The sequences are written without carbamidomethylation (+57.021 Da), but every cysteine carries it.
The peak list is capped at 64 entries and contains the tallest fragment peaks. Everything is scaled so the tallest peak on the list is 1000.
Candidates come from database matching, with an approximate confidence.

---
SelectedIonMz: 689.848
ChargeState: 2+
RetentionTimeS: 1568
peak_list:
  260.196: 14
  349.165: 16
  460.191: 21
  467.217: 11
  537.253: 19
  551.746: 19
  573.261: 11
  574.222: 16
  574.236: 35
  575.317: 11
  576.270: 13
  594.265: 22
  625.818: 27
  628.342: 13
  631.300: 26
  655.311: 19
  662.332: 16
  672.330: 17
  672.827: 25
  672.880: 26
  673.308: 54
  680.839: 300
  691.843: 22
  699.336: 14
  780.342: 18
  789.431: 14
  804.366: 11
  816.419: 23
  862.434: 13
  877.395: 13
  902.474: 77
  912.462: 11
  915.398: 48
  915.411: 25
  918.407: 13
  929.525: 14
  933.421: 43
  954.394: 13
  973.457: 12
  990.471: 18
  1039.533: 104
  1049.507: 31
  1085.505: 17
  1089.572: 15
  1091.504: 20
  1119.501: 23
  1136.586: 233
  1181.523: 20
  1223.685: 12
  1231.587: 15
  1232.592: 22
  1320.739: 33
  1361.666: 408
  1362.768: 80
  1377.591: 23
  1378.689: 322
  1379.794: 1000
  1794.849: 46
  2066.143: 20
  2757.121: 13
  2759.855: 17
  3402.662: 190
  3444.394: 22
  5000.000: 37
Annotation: 260.196 = y(2) +LK, 575.317 = y(4) +EW, 902.474 = y(7) +NVN, 1039.533 = y(8) +H, 1136.586 = y(9) +P, 625.818 = y(10)++ +N, 804.366 = b(7), 933.421 = b(8) +E, 467.217 = b(8)++, 1119.501 = b(9) +W, 1232.592 = b(10) +L, 460.191 = b(4)-NH3, 573.261 = b(5)-H2O, 574.236 = b(5)-NH3, 672.330 = b(6)-H2O, 673.308 = b(6)-NH3, 915.411 = b(8)-H2O, 551.746 = b(9)-NH3++, 1091.504 = a(9), 680.839 = precursor-H2O++, 1378.689 = precursor, 349.165 = int. NPH
Top candidate: QNPHNVNEWLK, probability 99%
Chemical formula: C61H91N19O18 | Share of listed intensity explained: 37% | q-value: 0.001 | Precursor neutral mass: 1377.681 Da

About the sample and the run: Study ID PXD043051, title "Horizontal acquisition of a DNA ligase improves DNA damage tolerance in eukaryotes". Taxon: Adineta vaga. Experimental condition: material: whole animal soluble protein extract. Digestion: trypsin. The spectra were recorded on timsTOF Pro.